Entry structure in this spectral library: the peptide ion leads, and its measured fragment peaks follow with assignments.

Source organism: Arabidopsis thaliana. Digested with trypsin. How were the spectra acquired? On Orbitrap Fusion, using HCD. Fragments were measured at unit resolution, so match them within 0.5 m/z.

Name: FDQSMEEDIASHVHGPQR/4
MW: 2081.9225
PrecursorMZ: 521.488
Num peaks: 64
201.1 11
217.2 9
235.1 8 a2
244.1 9
263.1 8 b2
267.1 8
268.1 11
285.2 33 y2-H2O
296.2 10
329.9 9
349.2 8
368.2 8
395.3 10
402.3 7
415.7 11 y7++
416.4 9
443.5 10
457.2 31 y4
458.2 9 y4 13C
459.4 34 y8++
478.2 13 b4
479.4 15
480.5 8
485.4 19
494.9 73 y9++
496.0 16
498.3 7
506.7 8
513.3 8
515.4 14
516.3 7
542.5 8
545.3 70
551.3 16 y10++
552.1 13
563.3 10
594.3 44 y5
595.5 26
602.1 11
609.1 44 b5 or y11++
610.2 8
614.4 9
658.4 18
665.0 11
673.8 35 y12++
689.4 8
693.4 20 y6
694.3 11 y6 13C
720.1 8
729.0 8
729.7 9
738.1 24 y13++
743.5 10
759.4 100
760.3 11
776.5 8
847.4 11 y15++
857.6 27
858.6 79
859.4 7
917.4 8 y8
928.6 14
929.5 9
939.7 18
Probability correct: 0.99

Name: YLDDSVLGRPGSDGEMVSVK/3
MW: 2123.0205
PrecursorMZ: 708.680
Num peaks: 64
214.1 2
231.1 3
246.1 8 y2
249.2 62 a2
250.2 10
277.2 13 b2
300.2 2
315.1 2
318.1 4
333.2 12 y3
334.2 3
392.1 5 b3
399.2 3
417.0 4
432.3 2 y4
507.1 2 b4
513.1 3
531.2 3
553.2 4 y11++
553.8 2
584.9 3
594.2 2 b5
623.0 3
631.4 4
643.4 3
659.7 20 y13++
660.3 14
660.8 4
693.4 2 b6
700.5 2
716.5 34 y14++
717.1 20 b14++
743.4 6
749.4 7 y7
765.8 8
766.5 8
767.6 2
809.7 36 y16++
810.5 3
811.8 2
842.5 2
866.9 22 y17++
867.6 9
869.3 4
915.7 12 y18-H2O++
916.4 4
924.4 63 y18++
925.1 100
926.3 6
927.3 3
971.9 2
972.6 2
981.2 18 y19++
982.0 6
1000.5 2
1055.5 3
1099.5 4
1105.6 9 y11
1106.6 6 y11 13C
1168.6 3
1257.4 2
1285.6 7
1319.6 2
1373.4 3
Probability correct: 0.99

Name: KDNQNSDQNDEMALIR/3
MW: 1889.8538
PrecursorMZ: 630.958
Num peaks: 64
202.1 10
203.0 10
230.0 8
244.1 18 b2
245.0 9
271.1 7 y2-NH3
288.2 30 y2
341.2 15 b3-NH3
358.2 11 b3
376.3 8
384.8 9
393.0 24
401.4 47 y3
402.3 11 y3 13C
424.2 8 y7++
448.9 7
455.2 7 y4-NH3
457.5 14
472.3 100 y4
473.2 43 y4 13C
486.2 17 b4
514.1 16
525.1 8
536.7 19
538.4 7
559.2 11
563.2 10
571.7 7
572.2 9
583.2 10 b5-NH3
585.1 7
591.2 8
600.4 18 b5
603.4 92 y5
604.4 43 y5 13C
605.4 8
613.5 11
627.8 10
655.0 8
670.2 7 b6-NH3
671.2 7
687.3 13 b6
714.4 9 y6-H2O
715.4 12 y6-NH3
732.5 60 y6
733.5 22 y6 13C
734.3 9
785.5 15
802.3 38 b7 or b14++
803.3 18
804.7 7
829.5 10 y7-H2O
847.4 48 y7
848.4 21 y7 13C
913.4 16 b8-NH3
914.4 8 b8-NH3 13C
930.5 10 b8
931.4 9
944.5 19
961.5 39 y8
962.5 14 y8 13C
963.4 14
1072.4 11
1089.3 8
Probability correct: 0.99